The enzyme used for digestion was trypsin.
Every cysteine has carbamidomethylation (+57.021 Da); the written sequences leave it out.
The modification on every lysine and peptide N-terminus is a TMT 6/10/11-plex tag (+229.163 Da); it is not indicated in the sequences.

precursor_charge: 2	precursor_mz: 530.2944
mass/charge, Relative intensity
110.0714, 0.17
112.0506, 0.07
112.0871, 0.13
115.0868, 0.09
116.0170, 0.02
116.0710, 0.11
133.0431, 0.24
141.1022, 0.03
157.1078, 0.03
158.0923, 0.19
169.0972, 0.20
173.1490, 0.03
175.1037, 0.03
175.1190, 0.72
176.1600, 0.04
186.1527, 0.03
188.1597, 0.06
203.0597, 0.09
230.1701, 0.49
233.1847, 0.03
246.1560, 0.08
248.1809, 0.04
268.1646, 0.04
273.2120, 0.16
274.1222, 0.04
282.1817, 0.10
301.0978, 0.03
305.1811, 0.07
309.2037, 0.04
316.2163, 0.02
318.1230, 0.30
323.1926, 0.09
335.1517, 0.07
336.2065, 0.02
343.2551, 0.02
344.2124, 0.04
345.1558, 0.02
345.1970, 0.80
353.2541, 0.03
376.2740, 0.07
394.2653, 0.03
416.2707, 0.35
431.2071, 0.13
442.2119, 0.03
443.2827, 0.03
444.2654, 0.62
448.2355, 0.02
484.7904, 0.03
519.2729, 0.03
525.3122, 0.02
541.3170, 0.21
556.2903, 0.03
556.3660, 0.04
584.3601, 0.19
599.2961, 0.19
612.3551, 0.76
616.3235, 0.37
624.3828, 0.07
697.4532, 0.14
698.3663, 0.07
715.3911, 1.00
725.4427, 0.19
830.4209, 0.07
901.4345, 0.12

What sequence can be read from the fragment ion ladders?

The neutral mass is 1058.574 Da for the 2+ precursor at m/z 530.2944.

Reading from the C-terminal end, the y series starts at water plus a proton (19.018):
y1 175.1190: +156.1012 = R
y2 335.1517: +160.0327 = C(+57.02)
y3 448.2355: +113.0838 = L/I
y4 519.2729: +71.0374 = A
y5 616.3235: +97.0506 = P
y6 715.3911: +99.0676 = V
Subtract the last y ion from the whole peptide (MH+): 344.19 = D with the terminal +229.16

From the N-terminus, the b series, with one proton (1.007) as its origin:
b1 345.1970: +344.1897 = D with the terminal +229.16
b2 444.2654: +99.0684 = V
b3 541.3170: +97.0516 = P
b4 612.3551: +71.0381 = A
b5 725.4427: +113.0876 = L/I
Subtracting water and the last b ion from MH+: 316.13 = a gap consistent with C(+57.02) + R

Match = DVPALCR, mass (calc.) = 1058.575 Da. Note that the steps do not separate L from I.

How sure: 0.99
Annotation:
mz,ion
112.0871,R-17 immonium
133.0431,C(cam) immonium
141.1022,internal PA-28
157.1078,y1-18
158.0923,y1-17
169.0972,internal PA
175.1190,y1
230.1701,cleaved tag
268.1646,internal VPA
274.1222,internal LC
282.1817,internal PAL
318.1230,y2-17
335.1517,y2
345.1970,b1
416.2707,a2
431.2071,y3-17
442.2119,internal PALC
444.2654,b2
448.2355,y3
519.2729,y4
541.3170,b3
584.3601,a4
599.2961,y5-17
612.3551,b4
616.3235,y5
698.3663,y6-17
715.3911,y6
725.4427,b5